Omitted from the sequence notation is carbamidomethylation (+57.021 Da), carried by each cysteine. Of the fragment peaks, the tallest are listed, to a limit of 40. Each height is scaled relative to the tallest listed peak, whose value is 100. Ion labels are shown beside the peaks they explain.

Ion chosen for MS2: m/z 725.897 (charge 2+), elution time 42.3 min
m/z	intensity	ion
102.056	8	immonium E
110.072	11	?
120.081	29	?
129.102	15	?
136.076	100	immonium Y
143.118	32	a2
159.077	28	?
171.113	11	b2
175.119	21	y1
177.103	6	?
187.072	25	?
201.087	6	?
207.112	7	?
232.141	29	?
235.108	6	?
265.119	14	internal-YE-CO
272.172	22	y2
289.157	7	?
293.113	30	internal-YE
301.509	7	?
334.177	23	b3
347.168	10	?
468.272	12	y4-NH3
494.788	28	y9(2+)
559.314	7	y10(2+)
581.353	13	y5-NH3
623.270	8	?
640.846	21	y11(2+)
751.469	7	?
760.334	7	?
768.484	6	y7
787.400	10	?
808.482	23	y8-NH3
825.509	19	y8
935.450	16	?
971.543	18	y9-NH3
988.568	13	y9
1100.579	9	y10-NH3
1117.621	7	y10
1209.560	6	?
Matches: {"GIYEYGGILGRPR": "confident"}
Mods: none; Chemical formula: C66H103N19O18; Explained intensity: 64%; Backbone bonds with an ion: 7 of 12; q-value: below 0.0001; Neutral mass: 1449.779 Da; Order not fixed by the main ion series: G1-I2, G7-R11

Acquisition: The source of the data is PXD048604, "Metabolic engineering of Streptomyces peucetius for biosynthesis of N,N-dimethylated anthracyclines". The sample originates from Streptomyces peucetius subsp. caesius. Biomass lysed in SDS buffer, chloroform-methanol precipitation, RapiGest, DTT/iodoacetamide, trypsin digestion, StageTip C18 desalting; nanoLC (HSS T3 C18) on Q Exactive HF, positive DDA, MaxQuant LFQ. Proteins were digested with trypsin. Spectra from Q Exactive HF, fragmentation method HCD.